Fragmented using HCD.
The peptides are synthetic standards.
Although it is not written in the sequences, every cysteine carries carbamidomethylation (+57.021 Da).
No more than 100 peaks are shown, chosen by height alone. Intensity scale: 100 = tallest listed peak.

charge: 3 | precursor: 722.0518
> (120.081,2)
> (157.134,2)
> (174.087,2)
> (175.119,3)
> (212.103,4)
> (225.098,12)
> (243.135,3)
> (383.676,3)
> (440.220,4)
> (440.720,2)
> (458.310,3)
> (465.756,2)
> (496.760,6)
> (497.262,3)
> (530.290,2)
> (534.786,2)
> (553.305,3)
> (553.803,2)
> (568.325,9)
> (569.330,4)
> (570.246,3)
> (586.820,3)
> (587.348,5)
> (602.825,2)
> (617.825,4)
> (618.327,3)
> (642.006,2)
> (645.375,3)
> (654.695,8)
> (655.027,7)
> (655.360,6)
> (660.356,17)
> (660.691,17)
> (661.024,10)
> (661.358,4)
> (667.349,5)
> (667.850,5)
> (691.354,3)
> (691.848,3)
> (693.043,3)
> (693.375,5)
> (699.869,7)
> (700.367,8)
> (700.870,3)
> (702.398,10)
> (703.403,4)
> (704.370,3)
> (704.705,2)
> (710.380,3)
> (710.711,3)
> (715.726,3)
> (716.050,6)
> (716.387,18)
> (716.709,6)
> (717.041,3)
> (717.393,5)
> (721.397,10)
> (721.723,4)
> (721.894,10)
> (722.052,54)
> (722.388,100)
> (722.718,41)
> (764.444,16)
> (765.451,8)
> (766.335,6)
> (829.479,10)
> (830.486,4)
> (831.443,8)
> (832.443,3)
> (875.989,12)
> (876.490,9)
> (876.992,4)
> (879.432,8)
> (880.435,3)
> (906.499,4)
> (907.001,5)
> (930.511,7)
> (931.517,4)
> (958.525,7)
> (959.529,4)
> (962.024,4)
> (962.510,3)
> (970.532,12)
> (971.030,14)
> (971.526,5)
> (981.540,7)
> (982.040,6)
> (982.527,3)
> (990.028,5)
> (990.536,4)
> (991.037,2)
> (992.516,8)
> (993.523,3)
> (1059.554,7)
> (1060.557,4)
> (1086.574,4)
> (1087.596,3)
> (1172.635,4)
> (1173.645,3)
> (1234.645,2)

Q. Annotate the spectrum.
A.
  645.38 y5
  702.40 y6
  831.44 y7
  930.51 y8
  465.76 y8++
  1059.55 y9
  1172.64 y10
  586.82 y10++
  906.50 y16++
  970.53 y17++
  693.04 y18+++
  225.10 b2
  766.34 b7
  383.68 b7++
  879.43 b8
  440.22 b8++
  992.52 b9
  496.76 b9++
  553.31 b10++
  1234.65 b11
  617.83 b11++
  667.35 b12++
  962.02 y17-NH3++
  1087.60 b10-H2O
  716.05 p-H2O+++
  716.39 p-NH3+++
  722.05 p+++
  243.14 int. LE
  440.72 b8++ M+1
  497.26 b9++ M+1
  553.80 b10++ M+1
  618.33 b11++ M+1
  667.85 b12++ M+1
  693.38 y18+++ M+1
  703.40 y6 M+1
  722.39 p+++ M+1
  722.72 p+++ M+2
  832.44 y7 M+1
  880.44 b8 M+1
  907.00 y16++ M+1
  931.52 y8 M+1
  971.03 y17++ M+1
  971.53 y17++ M+2
  993.52 b9 M+1
  1060.56 y9 M+1
  1173.65 y10 M+1

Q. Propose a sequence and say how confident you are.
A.
  SHQDLNALLLEVEGPLCKK [secure, 99%]